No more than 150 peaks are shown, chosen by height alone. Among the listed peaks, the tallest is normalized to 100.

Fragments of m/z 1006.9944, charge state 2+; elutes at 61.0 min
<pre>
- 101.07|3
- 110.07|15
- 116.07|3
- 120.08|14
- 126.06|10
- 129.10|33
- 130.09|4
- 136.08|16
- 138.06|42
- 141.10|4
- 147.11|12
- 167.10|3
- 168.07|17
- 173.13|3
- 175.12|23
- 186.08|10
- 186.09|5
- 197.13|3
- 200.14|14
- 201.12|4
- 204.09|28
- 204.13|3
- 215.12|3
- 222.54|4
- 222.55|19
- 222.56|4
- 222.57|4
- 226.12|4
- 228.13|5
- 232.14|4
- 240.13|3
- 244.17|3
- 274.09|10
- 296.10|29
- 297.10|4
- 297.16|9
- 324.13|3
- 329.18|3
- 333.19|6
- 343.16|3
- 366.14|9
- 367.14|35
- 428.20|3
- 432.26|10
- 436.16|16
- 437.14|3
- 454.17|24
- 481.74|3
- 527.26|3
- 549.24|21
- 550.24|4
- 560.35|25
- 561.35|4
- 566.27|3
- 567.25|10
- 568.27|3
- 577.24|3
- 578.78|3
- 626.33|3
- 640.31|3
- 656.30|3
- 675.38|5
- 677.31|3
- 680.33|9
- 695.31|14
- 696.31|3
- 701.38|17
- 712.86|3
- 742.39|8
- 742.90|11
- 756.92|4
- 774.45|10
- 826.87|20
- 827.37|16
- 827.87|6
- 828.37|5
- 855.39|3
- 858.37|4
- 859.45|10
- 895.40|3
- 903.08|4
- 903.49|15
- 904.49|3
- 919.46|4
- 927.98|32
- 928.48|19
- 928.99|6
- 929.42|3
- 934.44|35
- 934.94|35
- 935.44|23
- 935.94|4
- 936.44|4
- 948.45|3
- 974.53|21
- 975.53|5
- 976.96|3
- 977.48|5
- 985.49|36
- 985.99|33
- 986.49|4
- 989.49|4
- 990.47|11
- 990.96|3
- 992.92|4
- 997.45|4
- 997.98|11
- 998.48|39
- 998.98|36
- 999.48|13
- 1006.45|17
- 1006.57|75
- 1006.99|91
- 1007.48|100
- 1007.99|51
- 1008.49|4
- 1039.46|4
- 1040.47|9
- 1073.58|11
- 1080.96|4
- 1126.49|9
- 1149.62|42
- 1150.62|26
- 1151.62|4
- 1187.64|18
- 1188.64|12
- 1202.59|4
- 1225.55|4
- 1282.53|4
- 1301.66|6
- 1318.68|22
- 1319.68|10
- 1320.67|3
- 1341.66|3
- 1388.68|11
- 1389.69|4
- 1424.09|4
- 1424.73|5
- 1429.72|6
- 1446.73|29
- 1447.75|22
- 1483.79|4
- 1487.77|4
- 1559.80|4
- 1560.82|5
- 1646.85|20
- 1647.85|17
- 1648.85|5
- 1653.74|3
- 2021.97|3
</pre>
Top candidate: [Carbamyl]-DHASIQMNVAEVDKVTGR (almost certain, 99%)
Mass error: -0.1 ppm; Matched intensity: 41%; Backbone bonds with an ion: 16 of 17; From protein: Small ribosomal subunit protein eS21 (RPS21, P63220); Organism: Homo sapiens; Observed mass: 2011.974 Da; Residues whose order the peaks leave open: N8-V9
Marked peaks:
- 101.07: imm. Q
- 110.07: imm. H
- 173.13: internal SI-CO
- 175.12: y1
- 201.12: internal SI
- 232.14: y2
- 296.10: b2
- 297.10: b2 isotope
- 329.18: internal SIQ
- 333.19: y3
- 367.14: b3
- 432.26: y4
- 436.16: b4-H2O
- 454.17: b4
- 549.24: b5-H2O
- 550.24: b5-H2O isotope
- 560.35: y5
- 561.35: y5 isotope
- 567.25: b5
- 675.38: y6
- 677.31: b6-H2O
- 695.31: b6
- 696.31: b6 isotope
- 774.45: y7
- 859.45: y16++
- 903.49: y8
- 904.49: y8 isotope
- 919.46: y17-NH3++
- 927.98: y17++
- 928.48: y17++ isotope
- 974.53: y9
- 975.53: y9 isotope
- 997.98: parent-H2O++
- 998.48: parent-NH3++
- 998.98: parent-NH3++ isotope
- 999.48: parent-NH3++ 2nd isotope
- 1006.99: parent++
- 1039.46: b9
- 1187.64: y11
- 1188.64: y11 isotope
- 1301.66: y12-NH3
- 1318.68: y12
- 1319.68: y12 isotope
- 1320.67: y12 2nd isotope
- 1429.72: y13-NH3
- 1446.73: y13
- 1447.75: y13 isotope
- 1559.80: y14
- 1560.82: y14 isotope
- 1646.85: y15
- 1647.85: y15 isotope
- 1648.85: y15 2nd isotope

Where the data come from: The sample was prepared from Homo sapiens. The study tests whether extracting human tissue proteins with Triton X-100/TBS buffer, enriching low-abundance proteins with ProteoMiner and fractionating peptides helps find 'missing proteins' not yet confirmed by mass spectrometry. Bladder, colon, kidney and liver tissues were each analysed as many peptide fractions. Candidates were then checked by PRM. Conditions of this sample: material: bladder tissue; method: LC-MS/MS, Q Exactive HF. The sample was digested using trypsin. Ions fragmented via HCD.